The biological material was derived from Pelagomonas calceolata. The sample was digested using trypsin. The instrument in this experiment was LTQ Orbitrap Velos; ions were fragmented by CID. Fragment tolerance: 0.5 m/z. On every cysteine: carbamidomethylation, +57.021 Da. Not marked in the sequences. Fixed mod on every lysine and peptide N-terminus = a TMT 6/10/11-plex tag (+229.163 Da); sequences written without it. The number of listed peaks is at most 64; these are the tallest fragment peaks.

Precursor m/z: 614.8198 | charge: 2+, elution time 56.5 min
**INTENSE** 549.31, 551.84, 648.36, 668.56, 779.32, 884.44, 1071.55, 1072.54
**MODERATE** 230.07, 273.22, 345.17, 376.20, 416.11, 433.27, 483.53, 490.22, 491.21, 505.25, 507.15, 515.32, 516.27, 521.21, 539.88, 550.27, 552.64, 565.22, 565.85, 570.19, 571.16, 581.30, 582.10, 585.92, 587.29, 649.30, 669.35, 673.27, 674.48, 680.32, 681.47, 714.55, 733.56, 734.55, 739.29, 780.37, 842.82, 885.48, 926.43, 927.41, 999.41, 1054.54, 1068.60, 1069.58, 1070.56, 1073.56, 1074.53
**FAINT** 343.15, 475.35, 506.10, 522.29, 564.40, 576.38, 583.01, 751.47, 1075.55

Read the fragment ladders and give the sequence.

The precursor m/z of 614.8198 at charge 2+ translates to a neutral mass of 1227.625 Da.

y ladder from the C-terminus, baseline water + proton = 19.018:
y 581.30: +562.28 = an open gap
y 680.32: +99.02 = V
y 884.44: +204.12 = a gap, perhaps F + G, or G + M(+15.99)
Interval from the last y ion to the full peptide (MH+): 344.19 = D with the terminal +229.16

Take a proton (1.007) as the start and read the b series from the N-terminus:
b1 345.17: +344.16 = D with the terminal +229.16
b3 549.31: +204.14 = a gap, perhaps F + G, or G + M(+15.99)
b4 648.36: +99.05 = V
b5 779.32: +130.96 = M
b6 926.43: +147.11 = F
b7 1054.54: +128.11 = Q
From the end of the b ladder to the whole peptide (MH+, less water): 156.08 = R

The steps fix D<gap 204.14>VMFQR, where a mass stands for residues that they leave open.

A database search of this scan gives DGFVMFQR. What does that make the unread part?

Gap 204.14 -> GF (204.090)
The whole peptide comes to 1227.627 Da, against 1227.625 measured.

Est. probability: 99%
Assigned peaks:
b1: 345.17
a3: 521.21
b3: 549.31
b3 isotope: 550.27
y4: 581.30
b4: 648.36
b4 isotope: 649.30
y5: 680.32
b5: 779.32
b5 isotope: 780.37
y7: 884.44
y7 isotope: 885.48
b6: 926.43
b6 isotope: 927.41
b7: 1054.54